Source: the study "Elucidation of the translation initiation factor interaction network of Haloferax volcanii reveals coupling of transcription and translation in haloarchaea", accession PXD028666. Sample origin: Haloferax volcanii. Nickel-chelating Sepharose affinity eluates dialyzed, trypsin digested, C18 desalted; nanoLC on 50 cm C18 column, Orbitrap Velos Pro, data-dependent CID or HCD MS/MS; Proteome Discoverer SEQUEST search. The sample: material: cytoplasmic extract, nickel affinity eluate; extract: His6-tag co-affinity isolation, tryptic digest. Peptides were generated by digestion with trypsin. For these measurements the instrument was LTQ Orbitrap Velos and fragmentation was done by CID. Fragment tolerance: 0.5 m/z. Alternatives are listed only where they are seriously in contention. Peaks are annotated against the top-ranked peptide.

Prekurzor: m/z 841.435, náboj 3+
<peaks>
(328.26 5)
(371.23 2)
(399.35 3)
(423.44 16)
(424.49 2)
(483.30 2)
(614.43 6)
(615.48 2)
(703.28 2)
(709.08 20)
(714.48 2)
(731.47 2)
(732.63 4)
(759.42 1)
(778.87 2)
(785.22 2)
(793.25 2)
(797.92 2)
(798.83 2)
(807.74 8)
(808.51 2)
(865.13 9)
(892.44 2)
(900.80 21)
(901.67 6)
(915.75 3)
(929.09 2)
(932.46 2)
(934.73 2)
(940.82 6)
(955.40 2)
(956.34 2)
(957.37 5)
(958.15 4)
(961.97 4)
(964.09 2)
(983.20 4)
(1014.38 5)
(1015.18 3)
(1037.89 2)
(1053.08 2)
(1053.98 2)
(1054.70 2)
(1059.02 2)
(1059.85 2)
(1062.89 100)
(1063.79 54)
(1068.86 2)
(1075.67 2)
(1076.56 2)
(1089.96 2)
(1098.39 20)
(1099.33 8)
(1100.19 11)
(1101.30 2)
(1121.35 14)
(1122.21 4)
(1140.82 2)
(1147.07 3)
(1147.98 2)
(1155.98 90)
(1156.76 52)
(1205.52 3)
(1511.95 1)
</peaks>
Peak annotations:
328.26	b3
399.35	b4
614.43	y6
615.48	y6 M+1
709.08	y20 3+
714.48	y13 2+
732.63	y21 3+
807.74	y15 2+
865.13	y16 2+
900.80	y17 2+
957.37	y18 2+
1014.38	y19 2+
1062.89	y20 2+
1098.39	y21 2+
1155.98	y22 2+
Best candidate: LVDAPNLADGEAIMRVQDAGLKPE [99%]
Modified residues: none
Elemental formula: C108H180N30O37S
Bond coverage: 10 of 23
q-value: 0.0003
Neutral mass: 2521.283 Da
Order not fixed by the main ion series: L1-V2, G10-E11, A12-D18, A19-E24